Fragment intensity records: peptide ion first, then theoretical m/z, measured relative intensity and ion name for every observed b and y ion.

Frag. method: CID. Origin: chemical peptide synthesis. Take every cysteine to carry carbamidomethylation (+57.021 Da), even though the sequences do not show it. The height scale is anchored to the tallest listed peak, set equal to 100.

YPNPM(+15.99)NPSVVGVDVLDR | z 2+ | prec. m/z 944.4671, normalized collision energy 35
375.166 6 b3
403.230 4 y3
502.298 21 y4
617.325 13 y5
619.254 4 b5
716.394 9 y6
733.297 19 b6
757.388 62 y14++
773.415 47 y7
814.409 21 y15++
862.935 13 y16++
872.484 36 y8
971.552 9 y9
1016.451 6 b9
1058.584 6 y10
1115.519 9 b10
1155.637 100 y11
1269.680 21 y12
1271.609 4 b12
1386.636 13 b13
1416.715 2 y13
1513.768 21 y14
1627.811 4 y15
1713.815 9 b16

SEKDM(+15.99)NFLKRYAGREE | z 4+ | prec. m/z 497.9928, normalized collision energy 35
217.082 4 b2
374.540 1 y9+++
422.548 3 b10+++
423.563 9 y10+++
434.679 1 b7++
440.717 5 y7++
460.204 6 b4
461.577 6 y11+++
476.903 3 b11+++
490.226 1 y4
504.765 18 y8++
510.589 16 y12+++
548.931 25 y13+++
561.263 43 y5
591.630 100 y14+++
607.239 4 b5
633.319 8 b10++
634.841 10 y10++
691.862 5 y11++
721.282 3 b6
724.326 3 y6
765.380 1 y12++
822.894 3 y13++

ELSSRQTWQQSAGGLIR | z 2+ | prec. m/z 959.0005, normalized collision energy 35
401.287 4 y3
417.198 2 b4
458.309 4 y4
465.262 2 y9++
494.746 2 b8++
515.330 12 y5
558.775 2 b9++
573.299 11 b5
586.367 10 y6
608.825 2 y11++
622.805 4 b10++
666.321 3 b11++
672.855 4 y12++
673.399 19 y7
701.358 7 b6
730.350 3 b13++
758.861 7 b14++
794.421 13 y14++
801.458 17 y8
802.405 10 b7
815.403 3 b15++
837.937 10 y15++
894.479 100 y16++
929.516 26 y9
988.485 9 b8
1115.596 23 y10
1116.543 16 b9
1216.643 23 y11
1244.602 10 b10
1331.634 6 b11
1344.702 29 y12
1402.671 9 b12
1459.692 4 b13
1500.803 2 y13
1516.714 3 b14
1587.835 1 y14
1629.798 5 b15
1742.882 22 b16

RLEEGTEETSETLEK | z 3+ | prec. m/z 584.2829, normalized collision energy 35
276.155 14 y2
343.677 10 b6++
389.239 10 y3
399.235 33 b3
404.208 19 y7++
408.198 10 b7++
468.730 14 y8++
472.720 43 b8++
490.287 29 y4
523.243 81 b9++
528.278 10 b4
533.251 10 y9++
566.759 100 b10++
619.330 38 y5
631.281 14 b11++
681.805 24 b12++
686.347 29 b6
706.362 62 y6
738.347 29 b13++
802.868 71 b14++
807.409 33 y7
815.389 33 b7
936.452 19 y8
944.432 14 b8

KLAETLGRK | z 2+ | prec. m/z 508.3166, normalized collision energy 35
147.113 2 y1
242.186 7 b2
303.214 2 y2
313.223 4 b3
352.208 3 y6++
357.213 2 b7++
360.235 10 y3
387.727 15 y7++
435.264 30 b8++
442.266 8 b4
444.269 100 y8++
473.319 10 y4
543.314 3 b5
574.367 24 y5
656.398 5 b6
703.410 27 y6
713.419 2 b7
774.447 67 y7
869.520 12 b8
887.531 42 y8

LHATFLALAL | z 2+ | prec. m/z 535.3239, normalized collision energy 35
203.139 9 y2
316.223 3 y3
387.260 3 y4
434.258 41 b8++
469.777 100 b9++
478.782 1 y9++
500.344 2 y5
570.303 1 b5
683.388 4 b6
754.425 9 b7
867.509 29 b8
938.546 11 b9

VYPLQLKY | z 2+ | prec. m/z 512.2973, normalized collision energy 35
182.081 7 y1
263.139 31 b2
310.176 2 y2
381.231 51 y6++
421.760 7 b7++
423.260 2 y3
462.763 2 y7++
551.319 1 y4
601.334 1 b5
664.403 1 y5
714.419 5 b6
761.456 100 y6
842.513 15 b7

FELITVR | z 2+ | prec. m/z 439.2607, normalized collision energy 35
175.119 2 y1
274.187 3 y2
277.118 65 b2
301.205 1 y5++
375.235 27 y3
390.202 20 b3
488.319 34 y4
503.286 8 b4
601.403 100 y5
604.334 1 b5
730.446 4 y6

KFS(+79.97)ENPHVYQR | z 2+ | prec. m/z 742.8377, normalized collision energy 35
276.171 13 b2
303.178 6 y2
343.631 2 b5++
351.688 2 y5++
400.214 5 y6++
443.169 2 b3
457.236 7 y7++
460.687 2 b7++
466.241 58 y3
521.757 4 y8++
565.309 22 y4
572.212 8 b4
605.256 16 y9++
655.782 2 b10++
678.790 11 y10++
783.307 2 b6
799.421 100 y6
913.464 43 y7
920.366 6 b7
1019.435 25 b8
1042.506 37 y8
1182.498 6 b9
1209.505 5 y9
1310.557 6 b10

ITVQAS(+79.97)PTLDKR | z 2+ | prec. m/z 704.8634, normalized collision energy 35
215.139 5 b2
303.214 87 y2
314.207 3 b3
365.216 5 y6++
418.241 13 y3
442.266 12 b4
448.716 3 y7++
484.234 1 y8++
513.303 10 b5
531.325 13 y4
548.263 4 y9++
597.798 54 y10++
617.808 1 b11++
632.373 6 y5
648.321 29 y11++
680.302 3 b6
729.425 100 y6
878.402 5 b8
896.424 16 y7
967.461 24 y8
991.486 4 b9
1095.519 2 y9
1106.513 48 b10
1194.588 7 y10
1234.608 5 b11

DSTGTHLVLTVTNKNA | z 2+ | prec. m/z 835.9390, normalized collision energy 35
332.193 9 y3
446.236 10 y4
462.183 2 b5
462.743 1 b9++
513.267 5 b10++
536.822 2 y10++
547.283 38 y5
562.801 3 b11++
599.242 14 b6
605.351 5 y11++
613.325 3 b12++
646.352 22 y6
655.875 3 y12++
670.346 2 b13++
684.386 12 y13++
712.326 49 b7
734.910 26 y14++
747.400 51 y7
778.426 57 y15++
791.415 100 b15++
811.394 84 b8
860.484 42 y8
924.479 78 b9
959.552 33 y9
1025.526 38 b10
1072.636 22 y10
1124.595 36 b11
1209.695 15 y11
1225.642 26 b12
1310.743 2 y12
1339.685 22 b13
1367.764 2 y13
1467.780 11 b14
1468.812 7 y14